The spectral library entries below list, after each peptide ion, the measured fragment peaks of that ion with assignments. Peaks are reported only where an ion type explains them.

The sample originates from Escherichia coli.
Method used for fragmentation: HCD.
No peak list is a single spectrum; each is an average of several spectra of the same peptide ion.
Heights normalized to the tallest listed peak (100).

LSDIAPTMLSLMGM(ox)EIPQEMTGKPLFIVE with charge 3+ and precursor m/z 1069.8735
    [247.130 76] (y2)
    [298.142 18] (b3-H2O)
    [316.152 60] (b3)
    [330.150 11] (internal PTM)
    [355.163 48] (internal PQE)
    [358.215 31] (internal PLF)
    [387.190 56] (internal SDIA)
    [401.242 24] (a4)
    [429.236 15] (b4)
    [443.234 19] (internal PTML)
    [471.300 23] (internal PLFI)
    [472.282 23] (a5)
    [486.203 19] (internal PQEM)
    [500.275 36] (b5)
    [530.267 11] (internal PTMLS)
    [570.368 14] (internal PLFIV)
    [587.251 16] (internal PQEMT)
    [643.352 12] (internal PTMLSL)
    [717.427 24] (y6)
    [744.895 25] (y13^2)
    [811.406 11] (b8-H2O)
    [902.545 20] (y8)
    [942.500 19] (b9)
    [1003.588 19] (y9)
    [1011.524 12] (b10-H2O)
    [1029.532 13] (b10)
    [1124.603 11] (b11-H2O)
    [1134.628 17] (y10)
    [1142.609 12] (b11)
    [1263.668 16] (y11)
    [1273.658 12] (b12)
    [1330.681 14] (b13)
    [1488.786 100] (y13)
Chance of being right: 90%
Alternative assignments: LSDIAPTMLSLM(ox)GMEIPQEMTGKPLFIVE (confidence 10%)

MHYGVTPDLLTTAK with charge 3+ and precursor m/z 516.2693
    [110.071 53] (Imm-H)
    [129.102 53] (y1-H2O)
    [130.087 26] (y1-NH3)
    [136.076 30] (Imm-Y)
    [147.113 45] (y1)
    [185.092 29] (internal PD-CO)
    [187.144 16] (internal LT-CO)
    [197.128 17] (internal LT-H2O)
    [199.181 18] (internal LL-CO)
    [200.139 16] (y2-H2O)
    [201.123 21] (y2-NH3)
    [213.087 69] (internal PD)
    [215.139 37] (internal LT)
    [218.150 29] (y2)
    [227.176 9] (internal LL)
    [229.118 12] (internal DL)
    [241.112 11] (a2)
    [269.106 100] (b2)
    [280.165 12] (internal VTP-H2O)
    [298.176 10] (internal VTP)
    [301.130 15] (internal HY)
    [319.198 28] (y3)
    [326.171 38] (internal PDL)
    [420.245 62] (y4)
    [429.750 29] (y8^2)
    [432.169 40] (b3)
    [457.220 12] (internal HYGV)
    [489.191 35] (b4)
    [533.330 45] (y5)
    [560.264 29] (a5)
    [588.259 45] (b5)
    [646.417 40] (y6)
    [671.298 18] (b6-H2O)
    [689.306 17] (b6)
    [761.440 48] (y7)
    [858.495 39] (y8)
    [901.386 14] (b8)
Chance of being right: 99%

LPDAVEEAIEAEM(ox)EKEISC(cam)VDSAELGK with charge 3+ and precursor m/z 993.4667
    [102.055 15] (Imm-E)
    [129.102 60] (y1-H2O)
    [147.113 18] (y1)
    [183.149 42] (a2)
    [186.124 12] (y2-H2O)
    [204.135 57] (y2)
    [211.144 21] (b2)
    [284.124 100] (internal PDA)
    [317.218 49] (y3)
    [326.171 40] (b3)
    [369.213 20] (a4)
    [383.193 50] (internal PDAV)
    [397.208 49] (b4)
    [446.261 23] (y4)
    [468.283 32] (a5)
    [496.277 22] (b5)
    [512.236 19] (internal PDAVE)
    [604.331 36] (y6)
    [641.277 13] (internal PDAVEE)
    [719.361 30] (y7)
    [825.402 25] (b8)
    [938.489 13] (b9)
    [948.940 12] (b17-NH3^2)
    [978.457 16] (y9)
    [1065.489 48] (y10)
    [1178.572 25] (y11)
    [1307.615 21] (y12)
    [1308.618 25] (y12+i)
Chance of being right: 99%

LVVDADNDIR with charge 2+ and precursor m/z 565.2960
    [86.097 100] (Imm-L/I)
    [87.056 3] (Imm-N)
    [88.040 2] (Imm-D)
    [112.087 2] (Imm-R-NH3)
    [158.092 2] (y1-NH3)
    [171.149 7] (internal VV-CO)
    [175.119 19] (y1)
    [185.165 100] (a2)
    [187.108 5] (internal VD-CO)
    [199.144 3] (internal VV)
    [201.123 6] (internal DI-CO)
    [213.160 53] (b2)
    [215.103 8] (internal VD)
    [229.118 2] (internal DI)
    [288.203 44] (y2)
    [517.273 15] (y4)
    [632.299 9] (y5)
    [703.336 32] (y6)
    [801.336 2] (y7-NH3)
    [818.364 44] (y7)
    [900.404 2] (y8-NH3)
    [917.432 67] (y8)
    [1016.508 8] (y9)
Chance of being right: 99%